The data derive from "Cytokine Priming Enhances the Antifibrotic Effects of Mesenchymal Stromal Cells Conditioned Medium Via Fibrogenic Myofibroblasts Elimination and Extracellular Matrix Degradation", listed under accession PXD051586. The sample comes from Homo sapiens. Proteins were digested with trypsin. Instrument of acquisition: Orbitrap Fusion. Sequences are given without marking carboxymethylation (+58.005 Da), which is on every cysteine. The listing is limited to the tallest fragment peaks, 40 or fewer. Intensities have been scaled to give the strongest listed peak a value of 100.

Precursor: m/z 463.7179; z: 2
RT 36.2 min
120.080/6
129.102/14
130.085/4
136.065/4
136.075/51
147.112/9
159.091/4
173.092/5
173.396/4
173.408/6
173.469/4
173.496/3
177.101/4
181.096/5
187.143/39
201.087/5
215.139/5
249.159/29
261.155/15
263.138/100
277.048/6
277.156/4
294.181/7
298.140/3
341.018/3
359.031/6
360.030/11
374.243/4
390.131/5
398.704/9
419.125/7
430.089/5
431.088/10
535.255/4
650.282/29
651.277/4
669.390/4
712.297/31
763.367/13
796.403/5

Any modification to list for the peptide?
Negative.

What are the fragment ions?
- 147.112: y1 +K
- 261.155: y2 +N
- 374.243: y3 +I
- 535.255: y4 +C
- 650.282: y5 +D
- 763.367: y6 +L
- 277.156: b2 +YL
- 129.102: y1-H2O
- 130.085: y1-NH3
- 249.159: a2
- 390.131: internal LDC
- 136.075: imm. Y

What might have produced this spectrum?
YLDCINK (very high)

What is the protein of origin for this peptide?
Growth arrest-specific protein 6 (GAS6, Q14393), residues 92 to 98.

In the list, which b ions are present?
b2.